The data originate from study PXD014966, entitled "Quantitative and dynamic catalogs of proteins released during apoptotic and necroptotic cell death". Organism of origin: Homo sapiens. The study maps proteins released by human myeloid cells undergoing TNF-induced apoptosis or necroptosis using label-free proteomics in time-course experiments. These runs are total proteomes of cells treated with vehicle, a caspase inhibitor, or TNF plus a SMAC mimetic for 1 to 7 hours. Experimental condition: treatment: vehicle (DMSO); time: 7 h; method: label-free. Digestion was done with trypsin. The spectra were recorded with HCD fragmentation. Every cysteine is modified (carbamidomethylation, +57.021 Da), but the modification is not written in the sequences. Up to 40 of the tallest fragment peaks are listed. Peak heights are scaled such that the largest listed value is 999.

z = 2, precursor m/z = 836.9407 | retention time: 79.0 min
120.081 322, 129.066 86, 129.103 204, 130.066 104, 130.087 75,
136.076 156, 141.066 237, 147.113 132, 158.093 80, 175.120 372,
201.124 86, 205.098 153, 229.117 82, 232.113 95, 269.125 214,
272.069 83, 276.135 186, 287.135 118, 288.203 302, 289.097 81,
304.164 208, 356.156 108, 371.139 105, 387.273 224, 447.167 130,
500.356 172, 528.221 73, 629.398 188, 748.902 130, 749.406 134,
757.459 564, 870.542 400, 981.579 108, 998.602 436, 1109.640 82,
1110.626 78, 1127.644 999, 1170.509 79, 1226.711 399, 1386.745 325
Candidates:
1. GTQCVEQIQELVLR	confident, 99%
Modified residues: only the fixed ones
Share of listed intensity explained: 74%
Cleavages seen: 11 of 13
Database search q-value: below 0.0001
Observed mass: 1671.867 Da
Fragment matches:
120.081 322 (unknown), 129.066 86 (unknown), 129.103 204 (unknown), 130.066 104 (unknown), 130.087 75 (unknown),
136.076 156 (unknown), 141.066 237 (b2-H2O), 147.113 132 (unknown), 158.093 80 (y1-NH3), 175.120 372 (y1),
201.124 86 (VE-CO internal), 205.098 153 (unknown), 229.117 82 (VE internal), 232.113 95 (unknown), 269.125 214 (b3-H2O),
272.069 83 (unknown), 276.135 186 (unknown), 287.135 118 (b3), 288.203 302 (y2), 289.097 81 (QC internal),
304.164 208 (unknown), 356.156 108 (unknown), 371.139 105 (unknown), 387.273 224 (y3), 447.167 130 (b4),
500.356 172 (y4), 528.221 73 (b5-H2O), 629.398 188 (y5), 748.902 130 (y12-H2O^2), 749.406 134 (y12-H2O^2+i),
757.459 564 (y6), 870.542 400 (y7), 981.579 108 (y8-NH3), 998.602 436 (y8), 1109.640 82 (y9-H2O),
1110.626 78 (y9-NH3), 1127.644 999 (y9), 1170.509 79 (unknown), 1226.711 399 (y10), 1386.745 325 (y11)